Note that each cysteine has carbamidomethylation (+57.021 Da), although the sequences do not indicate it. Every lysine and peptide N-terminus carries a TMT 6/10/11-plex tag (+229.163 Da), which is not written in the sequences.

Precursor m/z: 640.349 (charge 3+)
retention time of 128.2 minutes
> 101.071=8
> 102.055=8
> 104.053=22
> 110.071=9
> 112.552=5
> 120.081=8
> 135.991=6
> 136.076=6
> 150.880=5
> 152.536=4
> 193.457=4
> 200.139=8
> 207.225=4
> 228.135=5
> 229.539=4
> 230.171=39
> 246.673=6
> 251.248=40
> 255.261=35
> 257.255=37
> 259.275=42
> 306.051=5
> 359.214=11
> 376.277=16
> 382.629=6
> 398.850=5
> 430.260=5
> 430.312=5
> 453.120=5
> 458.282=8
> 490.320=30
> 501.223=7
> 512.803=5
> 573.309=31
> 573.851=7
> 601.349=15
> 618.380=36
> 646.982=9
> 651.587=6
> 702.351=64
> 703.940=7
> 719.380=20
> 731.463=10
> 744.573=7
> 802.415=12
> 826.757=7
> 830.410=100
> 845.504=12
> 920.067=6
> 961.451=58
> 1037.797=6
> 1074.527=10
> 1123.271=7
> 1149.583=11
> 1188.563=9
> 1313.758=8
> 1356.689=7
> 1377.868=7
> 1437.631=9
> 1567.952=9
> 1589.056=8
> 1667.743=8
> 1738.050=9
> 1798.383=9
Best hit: EVDEQMLNIQNK [98%]
Modified residues: only the fixed ones; Calculated monoisotopic mass: 1918.0236 Da; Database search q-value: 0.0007; Stretches of unproven order: none
Peak labels:
101.07  imm(Q)
102.06  imm(E)
104.05  imm(M)
200.14  int LN-CO
228.14  int LN
230.17  intact tag
359.21  b1
376.28  y1
458.28  b2
490.32  y2
573.31  b3
601.35  y3-NH3
618.38  y3
702.35  b4
731.46  y4
802.42  a5
830.41  b5
845.50  y5
961.45  b6
1074.53  b7

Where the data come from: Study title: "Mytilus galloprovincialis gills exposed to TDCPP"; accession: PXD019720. The sample comes from Mytilus galloprovincialis. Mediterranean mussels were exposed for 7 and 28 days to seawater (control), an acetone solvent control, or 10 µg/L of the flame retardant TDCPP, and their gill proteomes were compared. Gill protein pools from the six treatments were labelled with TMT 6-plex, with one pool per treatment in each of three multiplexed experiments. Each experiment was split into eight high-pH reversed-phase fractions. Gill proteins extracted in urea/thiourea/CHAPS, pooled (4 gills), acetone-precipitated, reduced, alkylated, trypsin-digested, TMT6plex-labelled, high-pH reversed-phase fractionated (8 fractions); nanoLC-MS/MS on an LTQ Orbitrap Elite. Conditions of this sample: run type: fraction series; material: gills; mixed conditions: control, solvent control (acetone) and TDCPP 10 µg/L at 7 and 28 days; extract: high pH reversed-phase peptide fraction; fraction: fraction 3. Enzyme used for proteolysis: trypsin. Data were collected on LTQ Orbitrap Elite.